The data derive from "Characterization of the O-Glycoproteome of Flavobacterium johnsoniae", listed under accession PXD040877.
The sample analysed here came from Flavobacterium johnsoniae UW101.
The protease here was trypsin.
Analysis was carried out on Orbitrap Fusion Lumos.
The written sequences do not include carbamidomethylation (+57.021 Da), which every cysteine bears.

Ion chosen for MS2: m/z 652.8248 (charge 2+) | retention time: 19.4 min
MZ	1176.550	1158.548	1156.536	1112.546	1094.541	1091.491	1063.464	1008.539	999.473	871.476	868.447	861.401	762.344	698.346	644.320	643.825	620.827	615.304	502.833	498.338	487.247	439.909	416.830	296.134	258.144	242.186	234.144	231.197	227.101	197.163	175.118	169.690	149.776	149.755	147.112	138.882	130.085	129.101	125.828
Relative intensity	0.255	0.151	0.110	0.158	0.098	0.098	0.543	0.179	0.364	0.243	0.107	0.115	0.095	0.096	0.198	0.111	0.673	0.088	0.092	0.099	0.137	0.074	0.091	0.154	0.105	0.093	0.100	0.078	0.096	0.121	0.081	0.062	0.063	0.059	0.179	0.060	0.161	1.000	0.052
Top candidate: KLSDVM(ox)QGGPEK
Conf.: 0.99
Modifications: oxidation on M6
Chemical formula: C54H93N15O20S
Cleavages seen: 7 of 11
Stretches of unproven order: S3-D4, G8-E11
Ions assigned: y1-H2O = 129.101, y1-NH3 = 130.085, y1 = 147.112, b2 = 242.186, y2-H2O = 258.144, y5 = 487.247, y6 = 615.304, parent-CH4SO++ = 620.827, parent-H2O++ = 643.825, parent-NH3++ = 644.320, y7-CH4SO = 698.346, y7 = 762.344, y8 = 861.401, b9-CH4SO = 868.447, y10-CH4SO = 999.473, y10 = 1063.464, b11-CH4SO = 1094.541, y11-CH4SO = 1112.546, b11 = 1158.548, y11 = 1176.550